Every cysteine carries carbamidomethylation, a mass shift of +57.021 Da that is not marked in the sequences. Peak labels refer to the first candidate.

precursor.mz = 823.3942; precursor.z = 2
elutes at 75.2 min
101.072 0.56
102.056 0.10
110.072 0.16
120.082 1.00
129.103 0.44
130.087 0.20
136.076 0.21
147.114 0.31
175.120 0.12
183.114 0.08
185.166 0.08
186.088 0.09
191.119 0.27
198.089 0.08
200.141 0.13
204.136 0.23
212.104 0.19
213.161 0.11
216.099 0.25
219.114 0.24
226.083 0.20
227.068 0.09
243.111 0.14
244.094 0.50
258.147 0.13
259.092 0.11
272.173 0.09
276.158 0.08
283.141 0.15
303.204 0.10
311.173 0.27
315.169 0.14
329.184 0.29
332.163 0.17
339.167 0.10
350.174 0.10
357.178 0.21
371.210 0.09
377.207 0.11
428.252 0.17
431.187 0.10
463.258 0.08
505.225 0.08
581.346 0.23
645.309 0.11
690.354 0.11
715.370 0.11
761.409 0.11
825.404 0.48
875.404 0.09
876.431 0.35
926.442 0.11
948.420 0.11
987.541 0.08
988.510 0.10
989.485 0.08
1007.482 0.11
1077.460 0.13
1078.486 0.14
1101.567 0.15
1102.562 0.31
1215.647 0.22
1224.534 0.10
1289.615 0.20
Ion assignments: 147.114 [y1] | 276.158 [y2] | 377.207 [y3] | 761.409 [y7] | 876.431 [y8] | 1007.482 [y9] | 1289.615 [y12] | 645.309 [y12++] | 244.094 [b2] | 357.178 [b3] | 129.103 [y1-H2O] | 130.087 [y1-NH3] | 258.147 [y2-H2O] | 989.485 [y9-H2O] | 226.083 [b2-H2O] | 227.068 [b2-NH3] | 339.167 [b3-H2O] | 101.072 [a1] | 216.099 [a2] | 329.184 [a3] | 283.141 [int. PNA] | 102.056 [imm. E]
Best hit: QDLPNAMN[Deamidated]AAEITEK - 98%
Modifications: deamidation on N8; Matched intensity: 40%

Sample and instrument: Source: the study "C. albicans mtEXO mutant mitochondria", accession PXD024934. Species sampled: Candida albicans. Digest: trypsin. Fragmentation: HCD; instrument: LTQ Orbitrap Elite.